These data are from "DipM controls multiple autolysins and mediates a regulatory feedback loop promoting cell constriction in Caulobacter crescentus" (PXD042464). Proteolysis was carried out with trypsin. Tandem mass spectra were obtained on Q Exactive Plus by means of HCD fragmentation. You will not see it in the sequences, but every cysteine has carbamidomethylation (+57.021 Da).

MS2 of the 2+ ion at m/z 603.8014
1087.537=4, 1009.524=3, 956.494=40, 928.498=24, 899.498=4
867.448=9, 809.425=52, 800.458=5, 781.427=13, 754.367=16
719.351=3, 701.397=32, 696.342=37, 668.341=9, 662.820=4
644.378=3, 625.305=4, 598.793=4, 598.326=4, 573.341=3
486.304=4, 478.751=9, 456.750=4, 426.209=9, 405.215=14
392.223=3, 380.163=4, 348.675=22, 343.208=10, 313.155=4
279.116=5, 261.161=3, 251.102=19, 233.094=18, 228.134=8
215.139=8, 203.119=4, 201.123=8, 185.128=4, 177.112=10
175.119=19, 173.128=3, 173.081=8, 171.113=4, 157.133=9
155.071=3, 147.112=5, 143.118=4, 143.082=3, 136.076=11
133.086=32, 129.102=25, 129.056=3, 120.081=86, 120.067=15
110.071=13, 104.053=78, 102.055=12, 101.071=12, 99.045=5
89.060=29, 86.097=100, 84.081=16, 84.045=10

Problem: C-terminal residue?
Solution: Threonine [T].

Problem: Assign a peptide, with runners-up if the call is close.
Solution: GRPDQAALFMT [99%]

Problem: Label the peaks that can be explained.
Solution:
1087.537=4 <b10>, 1009.524=3 <unknown>, 956.494=40 <b9>, 928.498=24 <a9>, 899.498=4 <unknown>
867.448=9 <unknown>, 809.425=52 <b8>, 800.458=5 <unknown>, 781.427=13 <a8>, 754.367=16 <unknown>
719.351=3 <unknown>, 701.397=32 <unknown>, 696.342=37 <b7>, 668.341=9 <unknown>, 662.820=4 <unknown>
644.378=3 <unknown>, 625.305=4 <b6>, 598.793=4 <unknown>, 598.326=4 <unknown>, 573.341=3 <unknown>
486.304=4 <unknown>, 478.751=9 <b9(2+)>, 456.750=4 <unknown>, 426.209=9 <b4>, 405.215=14 <b8(2+)>
392.223=3 <unknown>, 380.163=4 <y3-H2O>, 348.675=22 <b7(2+)>, 343.208=10 <unknown>, 313.155=4 <b6(2+)>
279.116=5 <internal FM>, 261.161=3 <internal LF>, 251.102=19 <unknown>, 233.094=18 <y2-H2O>, 228.134=8 <unknown>
215.139=8 <unknown>, 203.119=4 <unknown>, 201.123=8 <unknown>, 185.128=4 <internal AL>, 177.112=10 <unknown>
175.119=19 <unknown>, 173.128=3 <unknown>, 173.081=8 <unknown>, 171.113=4 <unknown>, 157.133=9 <internal AL-CO>
155.071=3 <unknown>, 147.112=5 <unknown>, 143.118=4 <unknown>, 143.082=3 <internal AA>, 136.076=11 <unknown>
133.086=32 <unknown>, 129.102=25 <unknown>, 129.056=3 <unknown>, 120.081=86 <immonium F>, 120.067=15 <y1>
110.071=13 <unknown>, 104.053=78 <immonium M>, 102.055=12 <y1-H2O>, 101.071=12 <immonium Q>, 99.045=5 <unknown>
89.060=29 <unknown>, 86.097=100 <immonium L/I>, 84.081=16 <unknown>, 84.045=10 <immonium Q-NH3>

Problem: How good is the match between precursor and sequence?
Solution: Compared with the calculated m/z (603.8004), the error amounts to +1.6 ppm.